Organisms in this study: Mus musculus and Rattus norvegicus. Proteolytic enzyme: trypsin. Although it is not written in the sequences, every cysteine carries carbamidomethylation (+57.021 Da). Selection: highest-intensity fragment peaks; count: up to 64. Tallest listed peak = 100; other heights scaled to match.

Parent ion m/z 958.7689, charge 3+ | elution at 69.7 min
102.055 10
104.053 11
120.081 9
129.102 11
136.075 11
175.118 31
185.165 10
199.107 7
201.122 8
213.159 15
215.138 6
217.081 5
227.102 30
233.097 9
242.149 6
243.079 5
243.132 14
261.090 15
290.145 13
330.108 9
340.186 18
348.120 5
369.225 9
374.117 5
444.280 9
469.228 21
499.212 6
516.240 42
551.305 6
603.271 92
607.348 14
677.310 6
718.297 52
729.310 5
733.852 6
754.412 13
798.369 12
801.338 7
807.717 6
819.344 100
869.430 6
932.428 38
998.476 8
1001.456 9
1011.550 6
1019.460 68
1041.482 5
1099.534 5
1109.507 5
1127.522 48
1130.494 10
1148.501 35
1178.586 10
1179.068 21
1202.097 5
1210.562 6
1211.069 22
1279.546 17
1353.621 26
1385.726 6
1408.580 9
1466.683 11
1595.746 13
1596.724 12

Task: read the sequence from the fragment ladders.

The precursor sits at m/z 958.7689 with charge 3+, so the neutral mass is 2873.285 Da.

Reading from the C-terminal end, the y series starts at water plus a proton (19.018):
y1 175.118: +156.100 = R
y2 290.145: +115.027 = D
y4 516.240: +226.095 = a mass that would fit E + P
y5 603.271: +87.031 = S
y6 718.297: +115.026 = D
y7 819.344: +101.047 = T
y8 932.428: +113.084 = L/I
y9 1019.460: +87.032 = S
y10 1148.501: +129.041 = E
y11 1279.546: +131.045 = M
y12 1408.580: +129.034 = E
Intact peptide (MH+) less the final y ion: 1465.71 = a gap that this step does not resolve

b ladder from the N-terminus, baseline proton = 1.007:
b? 444.280: +443.273 = a gap that this step does not resolve
b? 607.348: +163.068 = Y
b? 754.412: +147.064 = F
b? 869.430: +115.018 = D
b? 998.476: +129.046 = E
b? 1127.522: +129.046 = E
b? 1353.621: +226.099 = a mass that would fit E + P
b? 1595.746: +242.125 = a mass that would fit E + L/I, or K + N

Between the cleavages of b 1353.621 and y 1408.580, by the precursor mass: 113.10 = L/I

Combined: <gap 443.273>YFDEE<gap 226.099>LEMESLTDS<gap 226.095>DR. These steps give only the mass of each gap. Each L may be isoleucine.

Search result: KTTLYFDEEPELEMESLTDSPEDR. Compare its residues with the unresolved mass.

- KTTL: calculated 443.274, observed 443.273
- PE: calculated 226.095, observed 226.099
- PE: calculated 226.095, observed 226.095
Total: 2873.280 Da calculated, 2873.285 Da from the precursor.

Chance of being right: 0.99
Fragment annotation:
y1	175.118
y2	290.145
y4	516.240
y5	603.271
y6	718.297
y7	819.344
y8	932.428
y9	1019.460
y10	1148.501
y11	1279.546
y12	1408.580
b4	444.280
b5	607.348
b6	754.412
b7	869.430
b8	998.476
b9	1127.522
b11	1353.621
b11++	677.310
b12++	733.852
b13	1595.746
b13++	798.369
y4-NH3	499.212
y7-H2O	801.338
y9-H2O	1001.456
y10-H2O	1130.494
b9-H2O	1109.507
a9	1099.534
internal EP-CO	199.107
internal SL	201.122
internal TL	215.138
internal ES	217.081
internal EP	227.102
internal EM-CO	233.097
internal EM-H2O	243.079
internal EL	243.132
internal EM	261.090
internal MES-H2O	330.108
internal PEL	340.186
internal MES	348.120
internal DEE	374.117
internal EPEL	469.228
internal PELEME	729.310
imm E	102.055
imm M	104.053
imm F	120.081
imm Y	136.075
b13 isotope	1596.724